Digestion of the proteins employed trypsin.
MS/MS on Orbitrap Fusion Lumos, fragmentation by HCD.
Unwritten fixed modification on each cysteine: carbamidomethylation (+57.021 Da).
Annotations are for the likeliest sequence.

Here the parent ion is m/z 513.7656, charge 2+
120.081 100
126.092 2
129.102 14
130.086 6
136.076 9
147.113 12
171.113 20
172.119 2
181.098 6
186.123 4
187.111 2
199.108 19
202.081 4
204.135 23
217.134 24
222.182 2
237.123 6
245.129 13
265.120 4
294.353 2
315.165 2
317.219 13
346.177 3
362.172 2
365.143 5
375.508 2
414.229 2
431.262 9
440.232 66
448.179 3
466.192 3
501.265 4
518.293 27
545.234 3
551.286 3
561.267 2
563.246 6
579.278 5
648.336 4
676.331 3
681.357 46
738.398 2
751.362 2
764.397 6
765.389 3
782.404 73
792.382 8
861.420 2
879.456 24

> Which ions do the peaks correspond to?
147.113 y1 | 204.135 y2 | 317.219 y3 | 431.262 y4 | 518.293 y5 | 681.357 y6 | 782.404 y7 | 879.456 y8 | 440.232 y8^2+ | 245.129 b2 | 346.177 b3 | 129.102 y1-18 | 130.086 y1-17 | 186.123 y2-18 | 501.265 y5-17 | 764.397 y7-18 | 217.134 a2 | 171.113 internal LG | 181.098 internal PT-18 | 199.108 internal PT | 202.081 internal SN | 237.123 internal TY-28 | 265.120 internal TY | 315.165 internal SNL | 362.172 internal PTY | 365.143 internal YSN | 466.192 internal TYSN | 563.246 internal PTYSN | 676.331 internal PTYSNL | 120.081 immonium F | 136.076 immonium Y

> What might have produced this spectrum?
FPTYSNLGK (99%)